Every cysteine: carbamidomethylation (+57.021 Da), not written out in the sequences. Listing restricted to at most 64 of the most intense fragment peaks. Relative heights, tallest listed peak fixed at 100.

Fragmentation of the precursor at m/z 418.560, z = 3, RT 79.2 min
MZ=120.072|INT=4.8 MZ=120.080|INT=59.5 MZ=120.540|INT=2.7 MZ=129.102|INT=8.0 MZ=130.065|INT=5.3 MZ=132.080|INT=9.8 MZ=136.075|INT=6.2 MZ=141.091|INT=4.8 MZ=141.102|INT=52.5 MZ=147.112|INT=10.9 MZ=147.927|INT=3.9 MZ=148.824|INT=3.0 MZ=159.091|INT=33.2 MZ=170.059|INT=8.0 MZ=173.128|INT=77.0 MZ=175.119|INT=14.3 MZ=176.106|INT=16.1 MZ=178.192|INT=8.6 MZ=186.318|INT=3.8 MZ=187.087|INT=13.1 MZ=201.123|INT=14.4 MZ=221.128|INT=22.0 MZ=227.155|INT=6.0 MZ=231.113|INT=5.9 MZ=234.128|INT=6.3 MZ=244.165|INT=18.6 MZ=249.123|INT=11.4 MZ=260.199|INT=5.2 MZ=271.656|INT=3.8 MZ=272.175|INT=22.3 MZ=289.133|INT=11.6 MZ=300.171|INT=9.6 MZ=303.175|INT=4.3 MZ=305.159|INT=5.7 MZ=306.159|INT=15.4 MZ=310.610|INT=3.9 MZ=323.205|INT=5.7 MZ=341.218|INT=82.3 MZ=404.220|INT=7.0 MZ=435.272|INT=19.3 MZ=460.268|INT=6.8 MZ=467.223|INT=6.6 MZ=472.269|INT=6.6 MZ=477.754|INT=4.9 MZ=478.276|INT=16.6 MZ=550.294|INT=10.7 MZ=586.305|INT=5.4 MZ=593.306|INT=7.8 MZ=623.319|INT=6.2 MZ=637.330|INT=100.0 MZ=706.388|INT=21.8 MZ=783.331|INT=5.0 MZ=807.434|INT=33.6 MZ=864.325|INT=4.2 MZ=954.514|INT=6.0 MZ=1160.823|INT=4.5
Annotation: 341.218 [y3] | 120.080 [imm(F)] | 807.434 [y7] | 159.091 [imm(W)] | 272.175 [a2] | 706.388 [y6] | 244.165 [y2] | 478.276 [y4] | 147.112 [y1] | 300.171 [b2] | 129.102 [y1-H2O] | 593.306 [y5] | 404.220 [y7^2] | 460.268 [y4-H2O] | 467.223 [internal-TLDH] | 954.514 [y8] | 323.205 [y3-H2O] | 477.754 [y8^2]
Best match: LWFTLDHPPK
Confidence in the match: confident, 99%
Molecular formula: C62H88N14O14; Calculated monoisotopic mass: 1252.6604 Da; Explained intensity: 41%; Cleavages seen: 8 of 9; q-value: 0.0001; Protein: NADH-cytochrome b5 reductase 1 (CYB5R1, Q9UHQ9); Position in protein: 239-248; Organism: Homo sapiens; Residues the ladder does not order: L1-W2

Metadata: This sample is of Homo sapiens origin. Conditions of this sample: material: retinal pigment epithelium, organelle-enriched fraction; clinical group: no AMD (Minnesota Grading System stage 1). Digested with trypsin. These spectra were measured on Orbitrap Fusion Lumos.